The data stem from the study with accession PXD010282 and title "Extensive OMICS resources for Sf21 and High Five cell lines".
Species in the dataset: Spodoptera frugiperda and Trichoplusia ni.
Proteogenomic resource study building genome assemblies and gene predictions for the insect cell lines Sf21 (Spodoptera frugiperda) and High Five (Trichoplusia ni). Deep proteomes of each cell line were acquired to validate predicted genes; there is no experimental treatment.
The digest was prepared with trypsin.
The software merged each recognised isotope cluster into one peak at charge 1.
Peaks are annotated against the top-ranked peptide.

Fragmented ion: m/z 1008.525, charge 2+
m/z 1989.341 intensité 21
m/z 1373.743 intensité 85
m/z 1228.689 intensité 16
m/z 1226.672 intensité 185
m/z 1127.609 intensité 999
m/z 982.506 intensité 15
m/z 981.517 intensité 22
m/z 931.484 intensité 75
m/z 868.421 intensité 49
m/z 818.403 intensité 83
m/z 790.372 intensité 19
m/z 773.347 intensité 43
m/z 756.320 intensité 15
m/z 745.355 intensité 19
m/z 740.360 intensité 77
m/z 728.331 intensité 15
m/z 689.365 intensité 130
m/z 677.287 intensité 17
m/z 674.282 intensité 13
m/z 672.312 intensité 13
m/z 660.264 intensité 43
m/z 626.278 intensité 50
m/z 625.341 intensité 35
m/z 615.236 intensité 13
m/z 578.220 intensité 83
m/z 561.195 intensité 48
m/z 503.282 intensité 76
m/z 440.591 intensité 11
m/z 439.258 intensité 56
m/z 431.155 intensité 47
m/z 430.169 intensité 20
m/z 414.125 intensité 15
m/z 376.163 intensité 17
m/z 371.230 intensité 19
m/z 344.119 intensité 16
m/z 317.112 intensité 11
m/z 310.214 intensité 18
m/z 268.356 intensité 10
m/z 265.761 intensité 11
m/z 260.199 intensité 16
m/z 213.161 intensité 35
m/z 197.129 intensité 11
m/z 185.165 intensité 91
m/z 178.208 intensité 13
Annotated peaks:
a2	185.165
int. VP	197.129
b2	213.161
y2	260.199
int. PVL	310.214
int. DNN	344.119
y3-NH3	371.230
int. NNF	376.163
int. WDQ	430.169
int. EWD	431.155
int. PVLE	439.258
y4	503.282
b6-NH3	626.278
y5	689.365
int. PVLEWD	740.360
b7-NH3	773.347
b7	790.372
y6	818.403
y7	931.484
y9	1127.609
y10	1226.672
y11	1373.743
Candidates:
1. LVSDNNFVPVLEWDQLK, 0.99
PTMs: none
Calculated monoisotopic mass: 2015.0364 Da
Cleavages seen: 9 of 16
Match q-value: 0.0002
Protein: phosphoinositide 5-phosphatase (LOC113501180, A0A7E5WBD8)
Neutral mass: 2015.035 Da